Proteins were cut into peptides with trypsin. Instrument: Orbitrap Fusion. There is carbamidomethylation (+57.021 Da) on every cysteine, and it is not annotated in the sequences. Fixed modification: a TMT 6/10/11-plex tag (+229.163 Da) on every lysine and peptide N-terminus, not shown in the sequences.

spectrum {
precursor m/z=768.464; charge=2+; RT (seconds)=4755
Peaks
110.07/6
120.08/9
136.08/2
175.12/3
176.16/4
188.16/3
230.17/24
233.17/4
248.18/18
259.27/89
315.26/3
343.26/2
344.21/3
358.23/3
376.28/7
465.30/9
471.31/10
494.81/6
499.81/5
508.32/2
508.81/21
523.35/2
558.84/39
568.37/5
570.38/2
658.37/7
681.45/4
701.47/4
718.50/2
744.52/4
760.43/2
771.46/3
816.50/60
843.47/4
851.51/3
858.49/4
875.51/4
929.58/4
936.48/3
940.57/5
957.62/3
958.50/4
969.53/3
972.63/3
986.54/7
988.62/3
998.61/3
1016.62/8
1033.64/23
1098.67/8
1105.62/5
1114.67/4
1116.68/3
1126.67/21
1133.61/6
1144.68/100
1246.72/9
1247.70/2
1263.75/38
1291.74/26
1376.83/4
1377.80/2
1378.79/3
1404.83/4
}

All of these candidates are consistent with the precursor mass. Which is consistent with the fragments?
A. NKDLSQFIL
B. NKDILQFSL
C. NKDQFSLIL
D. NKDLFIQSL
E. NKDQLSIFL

Option: A; peptide: NKDLSQFIL. How many b and y ions match? 10 for A, 6 for B, 5 for C, 6 for D and 5 for E.

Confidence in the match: 99%
Fragment matches: 344.21 (b1); 701.47 (b2); 816.50 (b3); 929.58 (b4); 465.30 (b4(2+)); 1016.62 (b5); 508.81 (b5(2+)); 1144.68 (b6); 1291.74 (b7); 1404.83 (b8); 998.61 (b5-18); 499.81 (b5-18(2+)); 1126.67 (b6-18); 988.62 (a5); 1116.68 (a6); 1263.75 (a7); 1376.83 (a8); 120.08 (imm F); 230.17 (whole tag)